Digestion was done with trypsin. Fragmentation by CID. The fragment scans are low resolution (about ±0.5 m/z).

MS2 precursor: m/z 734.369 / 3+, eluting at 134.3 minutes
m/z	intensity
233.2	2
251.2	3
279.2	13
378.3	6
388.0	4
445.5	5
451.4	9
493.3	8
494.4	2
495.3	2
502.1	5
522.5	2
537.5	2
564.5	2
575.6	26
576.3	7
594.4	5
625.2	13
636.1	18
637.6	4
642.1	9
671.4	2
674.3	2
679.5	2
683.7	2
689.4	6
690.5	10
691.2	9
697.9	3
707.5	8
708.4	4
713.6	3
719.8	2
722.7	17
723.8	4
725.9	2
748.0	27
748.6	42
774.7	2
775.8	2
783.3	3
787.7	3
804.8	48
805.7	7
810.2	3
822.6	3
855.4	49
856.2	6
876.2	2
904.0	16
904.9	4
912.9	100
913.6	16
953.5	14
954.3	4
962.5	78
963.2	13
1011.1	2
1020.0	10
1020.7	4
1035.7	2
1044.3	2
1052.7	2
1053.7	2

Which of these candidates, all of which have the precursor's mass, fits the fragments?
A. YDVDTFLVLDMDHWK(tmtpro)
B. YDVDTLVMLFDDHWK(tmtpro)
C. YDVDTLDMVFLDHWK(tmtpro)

C
How many b and y ions does each candidate match? 19 for A, 19 for B and 24 for C.

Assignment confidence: 0.99
Fragment ions:
251.2 → a2
279.2 → b2
378.3 → b3
451.4 → y1
493.3 → b4
494.4 → b4 M+1
575.6 → y6^2
576.3 → b5-H2O
594.4 → b5
625.2 → y7^2
637.6 → y2
642.1 → y13^3
689.4 → b6-H2O
690.5 → y8^2
707.5 → b6
708.4 → b6 M+1
748.0 → y9^2
804.8 → y10^2
822.6 → b7
855.4 → y11^2
876.2 → b14^2
912.9 → y12^2
953.5 → b8
954.3 → b8 M+1
1020.0 → y14^2